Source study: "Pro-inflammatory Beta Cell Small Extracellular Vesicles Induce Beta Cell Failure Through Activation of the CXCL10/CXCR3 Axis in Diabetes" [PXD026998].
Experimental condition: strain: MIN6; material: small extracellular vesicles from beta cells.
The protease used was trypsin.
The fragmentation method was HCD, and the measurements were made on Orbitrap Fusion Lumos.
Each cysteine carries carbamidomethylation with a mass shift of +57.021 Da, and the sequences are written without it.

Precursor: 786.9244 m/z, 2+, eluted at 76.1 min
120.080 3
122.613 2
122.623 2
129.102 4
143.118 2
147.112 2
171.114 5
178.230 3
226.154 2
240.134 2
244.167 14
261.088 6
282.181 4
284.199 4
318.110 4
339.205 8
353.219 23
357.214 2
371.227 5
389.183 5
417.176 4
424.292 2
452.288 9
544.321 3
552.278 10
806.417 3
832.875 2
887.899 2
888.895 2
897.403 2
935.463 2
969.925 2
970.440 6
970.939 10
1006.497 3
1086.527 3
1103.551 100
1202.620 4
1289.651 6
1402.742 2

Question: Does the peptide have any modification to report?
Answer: The answer is no.

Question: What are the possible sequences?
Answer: AVISVPAEFDLQQR
Chance of being right: 0.99
Close rivals: none

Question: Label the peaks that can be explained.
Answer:
1103.55,y9
353.22,b4-H2O
552.28,y9(2+)
452.29,b5-H2O
1289.65,y11
371.23,b4
171.11,b2
284.20,b3
1202.62,y10
544.32,y4
806.42,y6
1006.50,y8
1086.53,y9-NH3
120.08,immonium F
143.12,a2
935.46,y7
1402.74,y12

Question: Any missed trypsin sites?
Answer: No missed sites.

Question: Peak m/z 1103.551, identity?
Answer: m/z 1103.551 is labelled y9, which refers to the last 9 residues (PAEFDLQQR), charge 1+.